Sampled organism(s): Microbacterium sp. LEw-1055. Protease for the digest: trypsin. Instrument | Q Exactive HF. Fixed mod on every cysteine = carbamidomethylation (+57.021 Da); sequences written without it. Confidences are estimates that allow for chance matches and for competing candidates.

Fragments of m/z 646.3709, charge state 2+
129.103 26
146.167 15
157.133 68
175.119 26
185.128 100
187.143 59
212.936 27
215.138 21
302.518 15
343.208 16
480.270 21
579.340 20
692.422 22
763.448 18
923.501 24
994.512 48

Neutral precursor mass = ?
The expression (m/z − 1.00728) × 2 evaluates to 1290.727 Da.

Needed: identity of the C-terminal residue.
Residue: arginine (R).

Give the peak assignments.
175.119 = y1; 343.208 = y3; 480.270 = y4; 579.340 = y5; 692.422 = y6; 763.448 = y7; 923.501 = y8; 994.512 = y9; 185.128 = b2; 157.133 = a2

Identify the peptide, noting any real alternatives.
1. IALACALVHAPR	confident, 99%

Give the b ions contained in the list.
b2.

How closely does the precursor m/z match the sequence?
Calculation gives m/z 646.3688, hence an error of +3.2 ppm.

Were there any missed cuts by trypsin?
None were missed.

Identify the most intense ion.
mz=185.128; ion=b2; description=the first 2 residues (IA), charge 1+